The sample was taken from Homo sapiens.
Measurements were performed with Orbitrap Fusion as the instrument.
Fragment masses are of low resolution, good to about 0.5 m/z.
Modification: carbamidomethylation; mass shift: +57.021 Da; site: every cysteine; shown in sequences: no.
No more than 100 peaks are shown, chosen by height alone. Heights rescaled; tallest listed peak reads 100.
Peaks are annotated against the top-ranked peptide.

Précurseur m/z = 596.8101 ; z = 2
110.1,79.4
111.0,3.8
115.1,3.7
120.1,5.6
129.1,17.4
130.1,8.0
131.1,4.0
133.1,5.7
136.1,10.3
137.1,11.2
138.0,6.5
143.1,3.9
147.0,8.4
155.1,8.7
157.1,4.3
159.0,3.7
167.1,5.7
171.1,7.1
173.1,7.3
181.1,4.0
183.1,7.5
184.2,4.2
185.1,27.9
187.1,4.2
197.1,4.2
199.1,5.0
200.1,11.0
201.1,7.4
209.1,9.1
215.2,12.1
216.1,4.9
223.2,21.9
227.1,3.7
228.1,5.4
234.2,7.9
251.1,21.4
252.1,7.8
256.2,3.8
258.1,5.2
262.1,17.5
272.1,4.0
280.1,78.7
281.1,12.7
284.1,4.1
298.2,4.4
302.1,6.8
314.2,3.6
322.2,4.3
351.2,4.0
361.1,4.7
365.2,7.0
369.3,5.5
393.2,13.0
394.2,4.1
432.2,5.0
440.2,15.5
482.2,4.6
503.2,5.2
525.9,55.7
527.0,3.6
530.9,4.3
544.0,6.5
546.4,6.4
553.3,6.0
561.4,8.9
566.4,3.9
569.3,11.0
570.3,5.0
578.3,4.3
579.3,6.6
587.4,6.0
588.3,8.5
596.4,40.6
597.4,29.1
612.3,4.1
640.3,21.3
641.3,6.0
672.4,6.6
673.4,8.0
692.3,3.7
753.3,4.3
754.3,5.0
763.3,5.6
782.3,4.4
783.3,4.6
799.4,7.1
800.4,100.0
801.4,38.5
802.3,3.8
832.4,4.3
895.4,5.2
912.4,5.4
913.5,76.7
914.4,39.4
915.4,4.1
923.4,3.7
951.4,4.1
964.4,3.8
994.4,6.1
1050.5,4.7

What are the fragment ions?
185.1 y1, 298.2 y2, 369.3 y3, 440.2 y4, 569.3 y5, 640.3 y6, 800.4 y7, 913.5 y8, 1050.5 y9, 525.9 y9^2, 561.4 y10^2, 143.1 b2, 280.1 b3, 393.2 b4, 553.3 b5, 753.3 b7, 895.4 b9, 167.1 y1-H2O, 351.2 y3-H2O, 782.3 y7-H2O, 783.3 y7-NH3, 262.1 b3-H2O, 115.1 a2, 365.2 a4, 110.1 immonium H, 394.2 b4 13C, 570.3 y5 13C, 641.3 y6 13C, 801.4 y7 13C, 914.4 y8 13C

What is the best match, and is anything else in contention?
AAHLCAEAALR[+10.0083]
Conf.: firm
Competing matches: none

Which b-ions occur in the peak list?
b2, b3, b4, b5, b7 and b9.

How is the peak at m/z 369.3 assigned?
The peak at m/z 369.3 is the ion y3, which here means the last 3 residues (ALR), charge 1+.